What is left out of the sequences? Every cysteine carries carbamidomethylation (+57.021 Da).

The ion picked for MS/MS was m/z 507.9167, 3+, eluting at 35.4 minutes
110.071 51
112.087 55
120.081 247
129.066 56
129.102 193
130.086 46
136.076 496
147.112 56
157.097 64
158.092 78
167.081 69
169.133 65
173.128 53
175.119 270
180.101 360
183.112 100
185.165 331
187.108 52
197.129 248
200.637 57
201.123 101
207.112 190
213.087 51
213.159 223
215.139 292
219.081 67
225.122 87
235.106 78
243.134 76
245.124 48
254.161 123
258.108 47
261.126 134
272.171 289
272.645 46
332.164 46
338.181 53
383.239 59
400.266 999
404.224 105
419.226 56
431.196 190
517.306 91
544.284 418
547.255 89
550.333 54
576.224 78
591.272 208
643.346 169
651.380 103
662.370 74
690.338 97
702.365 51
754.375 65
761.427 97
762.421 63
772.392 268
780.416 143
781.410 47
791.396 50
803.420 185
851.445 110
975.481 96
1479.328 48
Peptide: LM[Oxidation]ATNPSEFDPRK
Match confidence: secure, 99%
Modified residues: oxidation on M2
Molecular formula: C65H104N18O22S
Theoretical neutral mass: 1520.7293 Da
Precursor mass error: -0.7 ppm
Intensity explained: 27%
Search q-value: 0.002
Residues whose order the peaks leave open: L1-M2, T4-N5, P6-S7, F9-D10, P11-R12
Ion assignments: 112.087: R-NH3 immonium; 120.081: F immonium; 129.102: y1-H2O; 130.086: y1-NH3; 147.112: y1; 197.129: b2-CH4SO; 200.637: y3^2+; 261.126: b2; 332.164: b3; 383.239: y3-NH3; 400.266: y3; 547.255: b5; 662.370: y5; 791.396: y6; 975.481: y8

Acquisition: Proteolytic enzyme: trypsin. Spectra from Q Exactive, fragmentation method HCD.